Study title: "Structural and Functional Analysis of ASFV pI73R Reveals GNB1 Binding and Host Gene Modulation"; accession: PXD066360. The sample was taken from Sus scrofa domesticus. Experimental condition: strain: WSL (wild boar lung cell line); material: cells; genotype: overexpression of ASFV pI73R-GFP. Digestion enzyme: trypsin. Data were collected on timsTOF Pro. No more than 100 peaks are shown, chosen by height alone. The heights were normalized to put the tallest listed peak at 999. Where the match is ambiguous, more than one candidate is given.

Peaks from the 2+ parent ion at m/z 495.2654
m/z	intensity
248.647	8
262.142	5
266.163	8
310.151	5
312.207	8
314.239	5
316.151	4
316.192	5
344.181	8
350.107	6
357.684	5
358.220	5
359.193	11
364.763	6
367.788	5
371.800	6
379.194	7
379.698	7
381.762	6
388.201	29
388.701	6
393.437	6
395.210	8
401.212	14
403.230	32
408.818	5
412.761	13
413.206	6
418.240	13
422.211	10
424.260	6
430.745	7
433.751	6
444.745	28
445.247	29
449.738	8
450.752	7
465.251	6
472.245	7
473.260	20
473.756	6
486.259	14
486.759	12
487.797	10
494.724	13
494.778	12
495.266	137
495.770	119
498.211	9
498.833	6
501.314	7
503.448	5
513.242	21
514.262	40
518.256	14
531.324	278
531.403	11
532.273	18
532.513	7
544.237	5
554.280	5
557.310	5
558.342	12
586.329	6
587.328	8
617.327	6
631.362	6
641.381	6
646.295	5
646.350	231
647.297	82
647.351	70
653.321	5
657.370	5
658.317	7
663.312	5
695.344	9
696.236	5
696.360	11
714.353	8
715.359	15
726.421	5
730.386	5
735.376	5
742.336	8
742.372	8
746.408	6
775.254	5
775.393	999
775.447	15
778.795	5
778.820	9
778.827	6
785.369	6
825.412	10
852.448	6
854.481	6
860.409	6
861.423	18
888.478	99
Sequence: TIEDLRDK
Posterior probability: 99%
Modified residues: none
Elemental formula: C41H72N12O16
Monoisotopic mass: 988.5189 Da
Precursor mass error: -2.7 ppm
Bonds covered: 7 of 7
Precursor neutral mass: 988.516 Da
Stretches of unproven order: none
Annotation: 775.393 [y6], 531.324 [y4], 646.350 [y5], 495.266 [parent(2+)], 495.770 [parent(2+) 13C], 888.478 [y7], 647.351 [y5 13C], 514.262 [int. EDLR], 388.201 [y6(2+)], 445.247 [y7(2+) 13C], 444.745 [y7(2+)], 486.259 [parent-H2O(2+)], 401.212 [y3-NH3], 418.240 [y3], 486.759 [parent-H2O(2+) 13C], 825.412 [b7-H2O], 422.211 [b7(2+)], 344.181 [b3], 266.163 [y4(2+)], 379.194 [y6-H2O(2+)], 379.698 [y6-H2O(2+) 13C], 388.701 [y6(2+) 13C], 413.206 [b7-H2O(2+)], 554.280 [b5-H2O], 262.142 [y2]